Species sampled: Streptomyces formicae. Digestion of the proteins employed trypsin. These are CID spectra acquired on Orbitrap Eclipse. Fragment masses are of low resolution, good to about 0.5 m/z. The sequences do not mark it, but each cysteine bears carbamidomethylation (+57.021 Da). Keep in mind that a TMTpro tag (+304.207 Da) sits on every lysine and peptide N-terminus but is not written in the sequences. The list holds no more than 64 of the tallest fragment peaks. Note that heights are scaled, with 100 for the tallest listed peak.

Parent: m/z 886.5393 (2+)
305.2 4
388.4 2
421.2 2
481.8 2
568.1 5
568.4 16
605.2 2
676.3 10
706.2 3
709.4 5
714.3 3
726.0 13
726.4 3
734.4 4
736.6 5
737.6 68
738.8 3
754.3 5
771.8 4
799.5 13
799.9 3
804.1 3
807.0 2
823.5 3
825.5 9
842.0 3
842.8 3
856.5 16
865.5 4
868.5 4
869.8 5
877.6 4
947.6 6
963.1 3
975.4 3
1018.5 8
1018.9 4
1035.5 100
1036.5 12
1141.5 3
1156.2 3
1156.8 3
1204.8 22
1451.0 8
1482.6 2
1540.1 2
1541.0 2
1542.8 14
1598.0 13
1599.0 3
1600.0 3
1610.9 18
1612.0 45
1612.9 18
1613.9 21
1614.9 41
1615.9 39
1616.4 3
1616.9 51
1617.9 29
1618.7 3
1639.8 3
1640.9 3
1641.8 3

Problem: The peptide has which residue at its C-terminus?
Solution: R = arginine.

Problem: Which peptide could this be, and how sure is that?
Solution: KPLAGEFVFR
Estimated probability: 0.99
Competing matches: n/a

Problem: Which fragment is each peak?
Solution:
- 1035.5: y(9)
- 737.6: b(1)
- 1204.8: b(6)
- 568.4: y(4)
- 1598.0: b(9)
- 726.0: b(8)^2
- 799.5: b(9)^2
- 1036.5: y(9) M+1
- 676.3: b(7)^2
- 825.5: y(7)
- 1451.0: b(8)
- 1018.5: y(9)-17
- 947.6: b(3)
- 754.3: y(6)
- 305.2: y(2)-17
- 877.6: p-18^2
- 1599.0: b(9) M+1
- 421.2: y(3)